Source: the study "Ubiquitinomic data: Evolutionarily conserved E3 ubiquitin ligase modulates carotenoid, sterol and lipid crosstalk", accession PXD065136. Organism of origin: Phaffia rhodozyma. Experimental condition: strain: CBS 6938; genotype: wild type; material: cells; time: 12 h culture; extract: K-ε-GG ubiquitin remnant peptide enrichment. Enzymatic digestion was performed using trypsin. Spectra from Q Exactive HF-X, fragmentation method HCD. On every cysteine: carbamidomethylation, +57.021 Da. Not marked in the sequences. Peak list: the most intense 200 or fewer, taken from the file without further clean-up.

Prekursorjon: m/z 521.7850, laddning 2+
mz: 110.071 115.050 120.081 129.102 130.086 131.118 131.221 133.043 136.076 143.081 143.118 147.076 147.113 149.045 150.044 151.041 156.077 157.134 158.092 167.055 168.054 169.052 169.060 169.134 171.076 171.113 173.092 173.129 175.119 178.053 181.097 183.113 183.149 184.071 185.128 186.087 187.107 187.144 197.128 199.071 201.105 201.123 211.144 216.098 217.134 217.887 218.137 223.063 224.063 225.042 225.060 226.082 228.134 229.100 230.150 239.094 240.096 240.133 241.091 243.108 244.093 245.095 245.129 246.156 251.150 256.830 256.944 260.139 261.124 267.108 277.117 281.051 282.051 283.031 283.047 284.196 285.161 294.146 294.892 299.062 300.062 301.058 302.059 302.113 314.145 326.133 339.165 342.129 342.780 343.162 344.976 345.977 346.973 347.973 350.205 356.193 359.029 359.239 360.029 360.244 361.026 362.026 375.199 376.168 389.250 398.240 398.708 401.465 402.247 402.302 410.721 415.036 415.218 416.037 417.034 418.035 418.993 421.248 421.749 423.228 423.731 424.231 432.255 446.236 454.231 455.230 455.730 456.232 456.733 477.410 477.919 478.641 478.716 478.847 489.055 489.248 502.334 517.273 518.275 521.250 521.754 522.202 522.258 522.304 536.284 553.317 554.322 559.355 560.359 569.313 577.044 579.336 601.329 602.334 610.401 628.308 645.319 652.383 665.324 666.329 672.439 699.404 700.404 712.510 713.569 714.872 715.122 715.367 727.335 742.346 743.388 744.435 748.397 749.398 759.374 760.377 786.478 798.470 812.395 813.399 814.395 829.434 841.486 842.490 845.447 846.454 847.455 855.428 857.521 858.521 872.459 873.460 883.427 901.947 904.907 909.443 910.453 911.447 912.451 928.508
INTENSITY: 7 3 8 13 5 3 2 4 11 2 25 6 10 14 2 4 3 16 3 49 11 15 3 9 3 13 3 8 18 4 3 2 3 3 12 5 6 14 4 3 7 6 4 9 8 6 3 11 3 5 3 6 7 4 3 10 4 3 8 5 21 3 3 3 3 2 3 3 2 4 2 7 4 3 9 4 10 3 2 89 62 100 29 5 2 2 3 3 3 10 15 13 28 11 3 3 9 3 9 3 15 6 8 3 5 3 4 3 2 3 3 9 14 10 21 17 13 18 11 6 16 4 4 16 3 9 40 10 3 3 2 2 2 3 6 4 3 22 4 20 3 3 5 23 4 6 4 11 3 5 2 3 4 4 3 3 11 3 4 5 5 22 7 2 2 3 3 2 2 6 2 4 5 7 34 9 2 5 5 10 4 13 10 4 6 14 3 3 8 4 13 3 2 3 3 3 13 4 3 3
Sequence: GIINQAAAER
Probability: 90%
Modifications: none; Molecular formula: C43H75N15O15; Calculated monoisotopic mass: 1041.5567 Da; Precursor error: -1.2 ppm; Explained intensity: 11%; Protein match: Uncharacterized protein (A0A0F7SIW1); Organism: Phaffia rhodozyma; Residues whose order the peaks leave open: G1-I2, A8-E9
Annotation: y1 = 175.119, y3 = 375.199, y4 = 446.236, y5 = 517.273, y7 = 759.374, y8 = 872.459, b2 = 171.113, b3 = 284.196, b4 = 398.240, y1-NH3 = 158.092, y6-NH3 = 628.308, y7-NH3 = 742.346, y8-NH3 = 855.428, a2 = 143.118, y5 M+1 = 518.275, y7 M+1 = 760.377, y8 M+1 = 873.460